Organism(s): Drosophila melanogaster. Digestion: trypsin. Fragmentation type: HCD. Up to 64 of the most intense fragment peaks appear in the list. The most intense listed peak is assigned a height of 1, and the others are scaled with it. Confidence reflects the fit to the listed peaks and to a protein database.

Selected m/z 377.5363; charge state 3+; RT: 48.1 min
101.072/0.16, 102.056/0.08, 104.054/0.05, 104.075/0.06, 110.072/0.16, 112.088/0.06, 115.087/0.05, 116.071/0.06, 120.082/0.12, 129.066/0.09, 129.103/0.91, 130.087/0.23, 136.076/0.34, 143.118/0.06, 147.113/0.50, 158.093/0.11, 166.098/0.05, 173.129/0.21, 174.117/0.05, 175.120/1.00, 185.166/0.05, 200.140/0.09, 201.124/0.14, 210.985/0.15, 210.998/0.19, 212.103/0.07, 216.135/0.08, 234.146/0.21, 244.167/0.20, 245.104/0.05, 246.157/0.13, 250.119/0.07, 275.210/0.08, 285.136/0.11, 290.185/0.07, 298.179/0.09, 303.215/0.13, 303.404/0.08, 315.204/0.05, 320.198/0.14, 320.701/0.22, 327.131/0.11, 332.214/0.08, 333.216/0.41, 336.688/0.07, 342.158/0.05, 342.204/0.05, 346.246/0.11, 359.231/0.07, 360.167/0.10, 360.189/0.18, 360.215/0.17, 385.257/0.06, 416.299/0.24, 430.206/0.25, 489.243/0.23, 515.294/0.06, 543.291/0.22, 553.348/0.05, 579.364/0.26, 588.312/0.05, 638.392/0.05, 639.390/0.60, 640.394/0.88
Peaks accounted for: 175.120: y1; 246.157: y2; 489.243: y4; 588.312: y5; 430.206: b4; 543.291: b5; 158.093: y1-NH3; 515.294: a5; 102.056: E immonium; 112.088: R-NH3 immonium
Top candidate: RGSELVNEAR (0.98)
Theoretical neutral mass: 1129.5840 Da; Precursor error: +2.7 ppm; Backbone bonds with an ion: 5 of 9; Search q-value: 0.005; Protein: RE01590p (Dmel\CG13126, Q9VL60); Taxon: Drosophila melanogaster; Precursor neutral mass: 1129.587 Da